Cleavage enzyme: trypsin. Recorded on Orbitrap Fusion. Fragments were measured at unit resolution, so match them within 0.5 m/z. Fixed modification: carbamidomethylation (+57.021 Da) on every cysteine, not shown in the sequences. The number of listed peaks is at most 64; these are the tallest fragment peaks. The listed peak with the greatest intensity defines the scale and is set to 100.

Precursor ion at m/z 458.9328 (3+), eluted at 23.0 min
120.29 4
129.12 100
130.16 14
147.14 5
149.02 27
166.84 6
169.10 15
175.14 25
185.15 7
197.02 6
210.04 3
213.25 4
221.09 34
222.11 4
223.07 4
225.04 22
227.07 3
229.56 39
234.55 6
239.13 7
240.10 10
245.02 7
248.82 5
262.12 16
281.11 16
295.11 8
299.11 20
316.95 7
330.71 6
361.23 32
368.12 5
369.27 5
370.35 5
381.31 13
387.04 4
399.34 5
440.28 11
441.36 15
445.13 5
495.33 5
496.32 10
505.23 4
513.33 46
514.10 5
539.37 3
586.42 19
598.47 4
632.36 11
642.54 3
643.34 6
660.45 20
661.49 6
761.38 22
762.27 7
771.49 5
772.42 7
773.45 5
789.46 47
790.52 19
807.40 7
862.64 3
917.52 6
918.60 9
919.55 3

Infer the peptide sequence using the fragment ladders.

Precursor m/z 458.9328 at 3+ works out to 1373.777 Da neutral mass.

y series | from C-terminus | start H2O + H+ (19.018):
y1 175.14: +156.12 = R
y2 262.12: +86.98 = S
y3 361.23: +99.11 = V
y5 586.42: +225.19 = a gap that may be K/Q + P (this step gives no order)
y7 862.64: +276.22 = a gap that may be E + F, or E + M(+15.99), or L/I + Y (this step gives no order)
Step from the last y ion to MH+: 512.14 = a gap, not read here

b ladder, read from the N-terminal end, beginning with a proton (1.007):
b? 513.33: +512.32 = a gap, not read here
b? 660.45: +147.12 = F
b? 789.46: +129.01 = E
b? 917.52: +128.06 = K/Q

Between the cleavages of b 917.52 and y 361.23, by the precursor mass: 97.04 = P

Combined: [512.32 Da]FE(K/Q)PVSR. These steps give only the mass of each gap.

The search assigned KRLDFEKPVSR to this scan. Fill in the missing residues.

512.32: KRLD, 512.307 by calculation
Peptide mass: 1373.778 Da (calculated).

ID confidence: very high
Peak annotations:
- 175.14: y_1
- 221.09: b_5(3+)
- 229.56: y_4(2+)
- 262.12: y_2
- 330.71: b_5(2+)
- 361.23: y_3
- 381.31: b_3-NH3
- 440.28: y_4-H2O
- 441.36: y_4-NH3
- 495.33: b_4-H2O
- 496.32: b_4-NH3
- 513.33: b_4
- 586.42: y_5
- 643.34: b_5-NH3
- 660.45: b_5
- 661.49: b_5+i
- 772.42: b_6-NH3
- 789.46: b_6
- 790.52: b_6+i
- 862.64: y_7
- 917.52: b_7